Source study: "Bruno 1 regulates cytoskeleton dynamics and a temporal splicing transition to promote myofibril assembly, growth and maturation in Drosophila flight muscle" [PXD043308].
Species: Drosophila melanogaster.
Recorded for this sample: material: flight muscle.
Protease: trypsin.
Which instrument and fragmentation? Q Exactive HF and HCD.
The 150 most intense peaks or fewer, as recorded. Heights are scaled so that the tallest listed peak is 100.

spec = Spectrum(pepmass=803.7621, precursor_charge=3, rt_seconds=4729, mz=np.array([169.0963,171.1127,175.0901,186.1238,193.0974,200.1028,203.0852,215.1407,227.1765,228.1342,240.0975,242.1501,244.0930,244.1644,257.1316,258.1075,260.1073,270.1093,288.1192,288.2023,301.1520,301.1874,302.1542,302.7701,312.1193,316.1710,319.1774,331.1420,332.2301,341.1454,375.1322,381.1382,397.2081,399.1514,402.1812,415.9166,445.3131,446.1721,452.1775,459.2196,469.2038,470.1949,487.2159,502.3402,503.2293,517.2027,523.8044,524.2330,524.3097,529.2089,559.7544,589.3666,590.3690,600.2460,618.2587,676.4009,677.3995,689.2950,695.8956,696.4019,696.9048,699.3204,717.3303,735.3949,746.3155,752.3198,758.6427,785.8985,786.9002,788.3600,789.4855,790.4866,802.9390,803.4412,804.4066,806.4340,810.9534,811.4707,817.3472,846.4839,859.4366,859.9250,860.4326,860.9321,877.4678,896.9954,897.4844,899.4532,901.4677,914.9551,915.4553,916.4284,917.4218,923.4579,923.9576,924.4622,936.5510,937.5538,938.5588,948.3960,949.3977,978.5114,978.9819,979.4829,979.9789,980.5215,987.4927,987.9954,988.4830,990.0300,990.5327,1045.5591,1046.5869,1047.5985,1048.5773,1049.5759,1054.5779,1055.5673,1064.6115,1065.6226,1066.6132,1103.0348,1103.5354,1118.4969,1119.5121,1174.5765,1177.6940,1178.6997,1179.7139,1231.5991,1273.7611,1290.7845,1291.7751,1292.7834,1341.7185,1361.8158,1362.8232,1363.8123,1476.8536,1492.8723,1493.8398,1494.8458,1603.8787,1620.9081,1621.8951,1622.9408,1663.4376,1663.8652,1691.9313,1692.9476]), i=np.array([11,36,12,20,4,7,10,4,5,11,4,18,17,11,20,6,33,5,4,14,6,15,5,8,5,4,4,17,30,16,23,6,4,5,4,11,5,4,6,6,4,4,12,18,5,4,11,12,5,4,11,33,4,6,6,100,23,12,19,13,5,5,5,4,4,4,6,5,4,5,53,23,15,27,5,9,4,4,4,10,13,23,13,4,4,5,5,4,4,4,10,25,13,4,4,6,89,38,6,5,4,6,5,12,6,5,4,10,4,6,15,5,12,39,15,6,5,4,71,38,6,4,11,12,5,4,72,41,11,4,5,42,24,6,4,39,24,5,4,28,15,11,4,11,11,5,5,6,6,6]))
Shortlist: no reliable match
Precursor neutral mass: 2408.264 Da